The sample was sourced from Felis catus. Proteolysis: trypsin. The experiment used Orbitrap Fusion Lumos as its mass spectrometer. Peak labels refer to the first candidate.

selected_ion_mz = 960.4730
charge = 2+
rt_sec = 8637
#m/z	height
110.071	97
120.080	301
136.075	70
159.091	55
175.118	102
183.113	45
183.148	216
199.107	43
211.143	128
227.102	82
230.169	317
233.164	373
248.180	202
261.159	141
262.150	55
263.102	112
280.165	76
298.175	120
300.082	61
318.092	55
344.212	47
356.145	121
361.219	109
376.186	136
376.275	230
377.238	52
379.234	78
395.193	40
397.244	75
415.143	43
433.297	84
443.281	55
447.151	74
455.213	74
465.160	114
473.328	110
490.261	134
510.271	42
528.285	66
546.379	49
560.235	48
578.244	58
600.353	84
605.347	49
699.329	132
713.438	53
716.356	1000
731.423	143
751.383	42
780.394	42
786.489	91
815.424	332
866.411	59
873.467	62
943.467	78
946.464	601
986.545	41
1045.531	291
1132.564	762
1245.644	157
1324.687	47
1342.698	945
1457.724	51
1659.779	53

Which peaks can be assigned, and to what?
175.12: y1 +R, 262.15: y2 +S, 361.22: y3 +V, 490.26: y4 +E, 716.36: y6 +PE, 815.42: y7 +V, 946.46: y8 +M, 1045.53: y9 +V, 1132.56: y10 +S, 1245.64: y11 +I, 1342.70: y12 +P, 1457.72: y13 +D, 1659.78: y15 +DS, 261.16: b2 +LF, 376.19: b3 +D, 578.24: b5 +SD, 699.33: y6-NH3, 1324.69: y12-H2O, 560.24: b5-H2O, 233.16: a2, 183.15: internal PI-CO, 199.11: internal PE-CO, 211.14: internal PI, 227.10: internal PE, 263.10: internal FD, 280.17: internal PIS-H2O, 298.18: internal PIS, 300.08: internal DSD-H2O, 318.09: internal DSD, 356.15: internal PEE, 397.24: internal PISV, 415.14: internal DSDP, 455.21: internal VPEE, 465.16: internal FDSD, 528.29: internal PISVM, 120.08: immonium F

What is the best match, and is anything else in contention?
LFDSDPISVMVPEEVSR (99%)